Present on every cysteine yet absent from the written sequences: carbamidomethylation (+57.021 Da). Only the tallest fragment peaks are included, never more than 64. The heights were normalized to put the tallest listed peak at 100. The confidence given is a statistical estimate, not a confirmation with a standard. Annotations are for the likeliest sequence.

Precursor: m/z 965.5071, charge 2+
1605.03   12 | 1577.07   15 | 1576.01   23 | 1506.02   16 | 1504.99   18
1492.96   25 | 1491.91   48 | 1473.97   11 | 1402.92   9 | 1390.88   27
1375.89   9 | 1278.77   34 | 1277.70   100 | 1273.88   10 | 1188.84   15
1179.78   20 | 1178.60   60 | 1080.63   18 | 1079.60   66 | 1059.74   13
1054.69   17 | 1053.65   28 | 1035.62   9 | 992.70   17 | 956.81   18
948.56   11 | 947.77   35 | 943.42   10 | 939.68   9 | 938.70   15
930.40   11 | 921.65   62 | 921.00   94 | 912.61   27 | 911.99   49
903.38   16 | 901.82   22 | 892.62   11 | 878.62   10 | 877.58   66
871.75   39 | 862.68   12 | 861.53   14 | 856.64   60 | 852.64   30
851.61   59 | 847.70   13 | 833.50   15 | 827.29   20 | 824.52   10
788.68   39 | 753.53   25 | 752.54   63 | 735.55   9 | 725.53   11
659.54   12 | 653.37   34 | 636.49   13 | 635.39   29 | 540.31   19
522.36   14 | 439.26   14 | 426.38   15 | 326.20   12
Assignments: y4+ 426.38 | y8+ 877.58 | y9+ +D 992.70 | y10+ +S 1079.60 | y11+ +V 1178.60 | y12+ +V 1277.70 | y13+ +I 1390.88 | y14+ +T 1491.91 | y15+ +I 1605.03 | y16++ +H 871.75 | b3+ +TSH 326.20 | b4+ +I 439.26 | b6+ +TI 653.37 | b7+ +V 752.54 | b8+ +V 851.61 | b9+ +S 938.70 | b10+ +D 1053.65 | b13+ +GK[Label:13C(6)15N(2)]E 1375.89 | b14+ +E 1504.99 | b15+ +A 1576.01 | b15++ 788.68 | b16++ +K[Label:13C(6)15N(2)] 856.64 | b17++ +E 921.00 | b5-H2O+ 522.36 | b6-H2O+ 635.39 | b8-H2O+ 833.50 | b10-H2O+ 1035.62 | b5+ or y10++ 540.31 | prec-H2O++ 956.81 | b6-H2O+ iso1 636.49 | b7+ iso1 753.53 | b8+ iso1 852.64 | y8+ iso1 878.62 | b9+ iso1 939.68 | b10+ iso1 1054.69 | y10+ iso1 1080.63 | y11+ iso1 1179.78 | y12+ iso1 1278.77 | y14+ iso1 1492.96 | b14+ iso1 1506.02 | b15+ iso1 1577.07
Putative peptide: TSHITIVVSDGK[Label:13C(6)15N(2)]EEAK[Label:13C(6)15N(2)]EA
How sure: high, 99%
Not ruled out: none in contention
Modified residues: a heavy SILAC label on K12 and a heavy SILAC label on K16 | Precursor mass error: -1.5 ppm | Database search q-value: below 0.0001

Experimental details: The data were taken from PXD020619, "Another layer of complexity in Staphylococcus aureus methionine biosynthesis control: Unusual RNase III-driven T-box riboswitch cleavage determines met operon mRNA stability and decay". The biological source of the sample is Staphylococcus aureus subsp. aureus str. Newman. Proteolytic enzyme: trypsin. Fragmentation method: CID. Fragment masses are of low resolution, good to about 0.5 m/z.